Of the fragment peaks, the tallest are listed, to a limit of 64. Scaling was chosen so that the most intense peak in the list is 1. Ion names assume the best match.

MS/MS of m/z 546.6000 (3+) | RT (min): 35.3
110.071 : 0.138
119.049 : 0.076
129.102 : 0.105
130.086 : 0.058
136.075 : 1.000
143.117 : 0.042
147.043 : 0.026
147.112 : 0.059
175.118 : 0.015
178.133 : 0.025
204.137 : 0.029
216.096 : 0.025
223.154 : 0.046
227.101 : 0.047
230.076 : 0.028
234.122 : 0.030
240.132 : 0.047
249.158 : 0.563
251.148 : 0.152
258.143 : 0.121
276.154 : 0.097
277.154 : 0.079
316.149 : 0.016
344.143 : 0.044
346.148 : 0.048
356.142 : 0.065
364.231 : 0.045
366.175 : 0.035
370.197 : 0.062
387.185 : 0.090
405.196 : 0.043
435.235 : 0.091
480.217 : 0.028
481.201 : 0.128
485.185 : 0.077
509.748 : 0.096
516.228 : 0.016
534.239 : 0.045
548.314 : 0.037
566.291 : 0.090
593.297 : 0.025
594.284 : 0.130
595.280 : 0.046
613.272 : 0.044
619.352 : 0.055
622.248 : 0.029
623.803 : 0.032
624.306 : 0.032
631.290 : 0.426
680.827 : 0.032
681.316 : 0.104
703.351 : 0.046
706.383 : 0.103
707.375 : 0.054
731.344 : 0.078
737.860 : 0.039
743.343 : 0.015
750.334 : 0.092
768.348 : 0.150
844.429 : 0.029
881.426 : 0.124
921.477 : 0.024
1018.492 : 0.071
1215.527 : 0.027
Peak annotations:
  136.075 immonium Y
  249.158 a2
  631.290 y5
  251.148 internal IH
  768.348 y6
  110.071 immonium H
  481.201 internal DN(deam)IH
  881.426 y7
  258.143 y2-H2O
  129.102 y1-H2O
  681.316 y11(2+)
  276.154 y2
  509.748 y8(2+)
  750.334 y6-H2O
  566.291 y9(2+)
  387.185 y3-H2O
  277.154 b2
  485.185 internal PEEE
  1018.492 y8
  356.142 internal PEE
  147.112 y1
  130.086 y1-NH3
  227.101 internal PE
  223.154 internal IH-CO
  534.239 y4
  364.231 internal IHL
  344.143 internal LDN(deam)
  405.196 y3
  737.860 y12(2+)
  366.175 internal N(deam)IH
  624.306 y10(2+) M+1
  623.803 y10(2+)
  516.228 y4-H2O
  316.149 y5(2+)
Top candidate: YLDN(deam)IHLHPEEEK (confidence 0.55); alternatively YLDNIHLHPEEEK isolated at M+1 (confidence 0.30)
Deamidation and a 13C precursor both add about 1 Da.
Source protein: UBX domain-containing protein 6 (UBXN6, Q9BZV1); Precursor neutral mass: 1636.778 Da

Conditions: Organism(s): Homo sapiens. The digesting enzyme was trypsin. Fragmentation by HCD.